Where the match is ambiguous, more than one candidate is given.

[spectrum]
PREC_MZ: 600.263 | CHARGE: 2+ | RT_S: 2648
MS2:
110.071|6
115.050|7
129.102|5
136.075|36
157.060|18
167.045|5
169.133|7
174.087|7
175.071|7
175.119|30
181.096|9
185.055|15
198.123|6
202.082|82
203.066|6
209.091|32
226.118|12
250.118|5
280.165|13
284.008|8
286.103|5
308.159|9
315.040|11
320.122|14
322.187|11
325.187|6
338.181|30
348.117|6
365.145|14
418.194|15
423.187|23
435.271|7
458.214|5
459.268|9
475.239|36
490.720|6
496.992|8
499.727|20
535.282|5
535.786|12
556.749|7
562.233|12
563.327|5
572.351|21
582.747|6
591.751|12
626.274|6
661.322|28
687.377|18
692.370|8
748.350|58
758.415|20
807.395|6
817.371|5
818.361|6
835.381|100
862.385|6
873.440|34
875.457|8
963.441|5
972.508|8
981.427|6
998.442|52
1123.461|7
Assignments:
ion	m/z
y1	175.119
y2	338.181
y3	475.239
y4	661.322
y5	748.350
y6	835.381
y6^2	418.194
y7	998.442
y7^2	499.727
y8^2	556.749
b2	202.082
b3	365.145
y3-17	458.214
y6-18	817.371
y6-17	818.361
y7-17	981.427
y7-18^2	490.720
b2-17	185.055
b3-17	348.117
a2	174.087
precursor-17^2	591.751
int(SS-18)	157.060
int(SS)	175.071
imm(H)	110.071
imm(Y)	136.075
ID: SNYSSWHYR
P(correct): 99%
Calculated mass: 1198.5156 Da
Share of listed intensity explained: 60%
Bonds covered: 8 of 8
Source protein: Geranylgeranyl transferase type-2 subunit alpha (RABGGTA, Q92696)
Location: 176-184
Precursor neutral mass: 1198.511 Da
Order not shown by the fragments: none

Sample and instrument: The analysed material came from Homo sapiens. Dissociation method: HCD.